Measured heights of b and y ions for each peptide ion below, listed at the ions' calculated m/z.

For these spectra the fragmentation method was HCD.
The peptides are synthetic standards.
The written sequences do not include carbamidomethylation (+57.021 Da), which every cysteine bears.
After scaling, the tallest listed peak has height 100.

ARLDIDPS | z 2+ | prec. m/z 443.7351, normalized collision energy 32
203.103;63 "y2"
228.146;3 "b2"
318.130;3 "y3"
341.230;2 "b3"
456.257;37 "b4"
569.341;13 "b5"
684.367;100 "b6"

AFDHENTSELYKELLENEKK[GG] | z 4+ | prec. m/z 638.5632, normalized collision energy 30
219.113;15 "b2"
259.650;5 "y3++"
261.156;20 "y1"
334.140;5 "b3"
389.251;19 "y2"
408.170;16 "b7++"
471.199;11 "b4"
516.207;13 "b9++"
518.293;22 "y3"
572.749;9 "b10++"
600.241;16 "b5"
622.846;17 "y9++"
632.336;44 "y4"
704.378;67 "y10++"
714.284;33 "b6"
760.920;25 "y11++"
761.379;45 "y5"
778.380;7 "y18+++"
782.849;96 "b13++"
815.332;37 "b7"
825.441;32 "y12++"
827.403;7 "y19+++"
839.391;100 "b14++"
868.957;19 "y13++"
874.463;15 "y6"
895.933;24 "b15++"
902.364;15 "b8"
987.547;9 "y7"
1031.406;44 "b9"
1081.997;7 "b18++"
1144.491;27 "b10"
1307.554;20 "b11"

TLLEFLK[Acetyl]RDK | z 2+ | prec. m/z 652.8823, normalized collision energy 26
147.113;10 "y1"
215.139;60 "b2"
262.140;5 "y2"
328.223;19 "b3"
418.241;13 "y3"
424.753;6 "y6++"
457.266;15 "b4"
489.274;15 "y7++"
545.816;100 "y8++"
579.830;3 "b9++"
588.346;19 "y4"
602.358;18 "y9++"
604.334;7 "b5"
701.430;20 "y5"
717.418;3 "b6"
848.499;46 "y6"
887.524;2 "b7"
977.541;46 "y7"
1043.625;6 "b8"
1090.625;46 "y8"
1158.652;16 "b9"

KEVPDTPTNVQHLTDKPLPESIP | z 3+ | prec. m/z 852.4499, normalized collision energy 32
116.071;63 "y1"
258.145;26 "b2"
357.213;100 "b3"
542.282;11 "y5"
569.293;11 "b5"
670.341;20 "b6"
673.839;20 "b12++"
730.381;14 "b13++"
767.393;11 "b7"
780.904;9 "b14++"
838.418;31 "b15++"
902.465;11 "b16++"
982.484;14 "b9"
994.028;11 "y18++"
1007.534;23 "b18++"
1100.068;11 "y20++"
1120.582;9 "b20++"
1164.098;11 "b21++"
1209.611;14 "b11"

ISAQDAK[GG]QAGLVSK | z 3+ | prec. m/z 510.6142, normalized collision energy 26
147.113;4 "y1"
201.123;17 "b2"
234.145;16 "y2"
333.213;7 "y3"
414.714;3 "b7++"
446.297;2 "y4"
472.780;6 "y8++"
478.743;3 "b8++"
503.319;18 "y5"
508.298;5 "y9++"
515.246;3 "b5"
565.812;11 "y10++"
574.356;23 "y6"
586.283;3 "b6"
629.841;8 "y11++"
665.360;46 "y12++"
702.414;20 "y7"
708.876;100 "y13++"
828.421;2 "b7"
944.552;5 "y8"
1015.589;3 "y9"
1130.616;8 "y10"

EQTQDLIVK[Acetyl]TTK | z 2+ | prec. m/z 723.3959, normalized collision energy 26
147.113;18 "y1"
248.160;10 "y2"
258.108;27 "b2"
349.208;37 "y3"
519.314;46 "y4"
594.845;22 "y10++"
618.382;100 "y5"
731.466;67 "y6"
844.550;40 "y7"
959.577;92 "y8"
1087.636;47 "y9"
1188.683;72 "y10"

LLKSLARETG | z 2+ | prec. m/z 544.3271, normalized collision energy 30
177.087;3 "y2"
227.175;15 "b2"
355.270;4 "b3"
391.766;2 "b7++"
431.243;100 "y8++"
442.302;6 "b4"
456.287;3 "b8++"
462.231;5 "y4"
487.785;26 "y9++"
506.811;5 "b9++"
533.268;16 "y5"
555.386;3 "b5"
646.352;21 "y6"
733.384;100 "y7"
861.479;54 "y8"
974.563;5 "y9"

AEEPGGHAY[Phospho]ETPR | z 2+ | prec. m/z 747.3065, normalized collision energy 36
175.119;7 "y1"
201.087;26 "b2"
272.172;17 "y2"
330.130;4 "b3"
373.219;10 "y3"
477.197;20 "y7++"
502.262;6 "y4"
505.708;12 "y8++"
534.219;20 "y9++"
582.745;100 "y10++"
647.267;2 "y11++"
678.284;2 "b7"
745.292;15 "y5"
749.321;2 "b8"
816.329;34 "y6"
953.388;9 "y7"
1010.409;8 "y8"
1067.431;15 "y9"
1121.394;1 "b10"
1164.483;24 "y10"